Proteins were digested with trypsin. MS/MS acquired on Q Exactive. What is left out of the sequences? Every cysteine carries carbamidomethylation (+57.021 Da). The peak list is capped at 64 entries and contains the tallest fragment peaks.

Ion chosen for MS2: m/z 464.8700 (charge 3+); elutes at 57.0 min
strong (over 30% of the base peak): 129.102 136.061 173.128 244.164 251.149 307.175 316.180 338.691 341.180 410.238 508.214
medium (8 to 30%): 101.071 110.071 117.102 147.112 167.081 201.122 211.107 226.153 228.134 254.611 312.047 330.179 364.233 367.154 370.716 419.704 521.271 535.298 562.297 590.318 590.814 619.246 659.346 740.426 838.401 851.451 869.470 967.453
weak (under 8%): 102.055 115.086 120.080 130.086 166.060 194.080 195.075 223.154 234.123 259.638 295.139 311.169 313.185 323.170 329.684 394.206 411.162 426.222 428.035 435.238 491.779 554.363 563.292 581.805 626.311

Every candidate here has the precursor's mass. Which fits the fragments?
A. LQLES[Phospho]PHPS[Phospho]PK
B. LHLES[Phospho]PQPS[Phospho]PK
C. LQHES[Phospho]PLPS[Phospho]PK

Chosen: B (LHLES[Phospho]PQPS[Phospho]PK). The b and y ion matches total 5 for A, 7 for B and 5 for C.

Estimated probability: 99%
Fragment annotation: Imm-Q at 101.071; Imm-E at 102.055; Imm-H at 110.071; y1-H2O at 129.102; y1-NH3 at 130.086; y1 at 147.112; a2 at 223.154; y2-H2O at 226.153; y2 at 244.164; b2 at 251.149; y4++ at 254.611; y3-H3PO4 at 313.185; PQP internal at 323.170; b6-H3PO4++ at 330.179; b3 at 364.233; b7-H3PO4++ at 394.206; y4-H3PO4 at 410.238; y3 at 411.162; y4 at 508.214; b5-H3PO4 at 562.297; y5-NH3 at 619.246; b6-H3PO4 at 659.346